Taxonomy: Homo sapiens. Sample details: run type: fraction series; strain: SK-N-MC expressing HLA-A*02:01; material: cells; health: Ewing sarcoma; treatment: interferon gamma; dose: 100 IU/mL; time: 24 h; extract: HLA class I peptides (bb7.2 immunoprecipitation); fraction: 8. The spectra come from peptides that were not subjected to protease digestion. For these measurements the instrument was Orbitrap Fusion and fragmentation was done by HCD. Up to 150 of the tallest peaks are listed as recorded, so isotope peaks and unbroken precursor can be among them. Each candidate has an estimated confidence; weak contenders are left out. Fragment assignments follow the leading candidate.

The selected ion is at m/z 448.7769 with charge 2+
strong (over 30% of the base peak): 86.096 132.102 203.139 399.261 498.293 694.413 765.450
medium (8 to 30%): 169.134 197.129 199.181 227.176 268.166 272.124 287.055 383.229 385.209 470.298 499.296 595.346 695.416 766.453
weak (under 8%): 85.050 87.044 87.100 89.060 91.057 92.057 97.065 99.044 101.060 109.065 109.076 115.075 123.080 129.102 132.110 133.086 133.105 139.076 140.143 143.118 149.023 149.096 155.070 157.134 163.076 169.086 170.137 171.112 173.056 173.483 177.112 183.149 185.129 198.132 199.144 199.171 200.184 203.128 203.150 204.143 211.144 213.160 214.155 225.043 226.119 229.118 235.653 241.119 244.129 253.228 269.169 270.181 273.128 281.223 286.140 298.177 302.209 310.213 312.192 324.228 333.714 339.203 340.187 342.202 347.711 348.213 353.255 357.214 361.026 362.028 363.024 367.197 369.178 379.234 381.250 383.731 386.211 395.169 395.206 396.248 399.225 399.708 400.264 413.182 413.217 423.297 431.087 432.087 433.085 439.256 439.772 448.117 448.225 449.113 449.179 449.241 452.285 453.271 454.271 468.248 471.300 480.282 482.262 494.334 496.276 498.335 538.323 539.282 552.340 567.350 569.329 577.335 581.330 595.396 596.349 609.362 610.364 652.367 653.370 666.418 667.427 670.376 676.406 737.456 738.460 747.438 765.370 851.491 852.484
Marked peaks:
132.102 y1 +L
203.139 y2 +A
302.209 y3 +V
399.261 y4 +P
670.376 y7 +DGV
227.176 b2 +LL
342.202 b3 +D
399.225 b4 +G
498.293 b5 +V
595.346 b6 +P
694.413 b7 +V
765.450 b8 +A
185.129 y2-H2O
381.250 y4-H2O
652.367 y7-H2O
480.282 b5-H2O
577.335 b6-H2O
676.406 b7-H2O
747.438 b8-H2O
199.181 a2
470.298 a5
567.350 a6
666.418 a7
737.456 a8
439.772 prec-H2O²⁺
143.118 internal-VA-CO
169.134 internal-VP-CO
171.112 internal-VA
173.056 internal-DG
197.129 internal-VP
229.118 internal-LD
268.166 internal-PVA
272.124 internal-DGV
286.140 internal-LDG
369.178 internal-DGVP
385.209 internal-LDGV
86.096 imm(L/I)
87.100 imm(L/I) 13C
133.105 y1 13C
170.137 internal-VP-CO 13C
198.132 internal-VP 13C
200.184 a2 13C
204.143 y2 13C
269.169 internal-PVA 13C
273.128 internal-DGV 13C
386.211 internal-LDGV 13C
400.264 y4 13C
471.300 a5 13C
499.296 b5 13C
596.349 b6 13C
653.370 y7-H2O 13C
667.427 a7 13C
695.416 b7 13C
738.460 a8 13C
766.453 b8 13C
Best match: LLDGVPVAL (prob. 99%)
PTMs: none
Monoisotopic mass: 895.5379 Da
Precursor mass error: +1.5 ppm
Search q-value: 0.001
Protein match: Serine/threonine-protein kinase Nek7 (NEK7, Q8TDX7)
Location: 54-62
Taxon: Homo sapiens
Order not shown by the fragments: none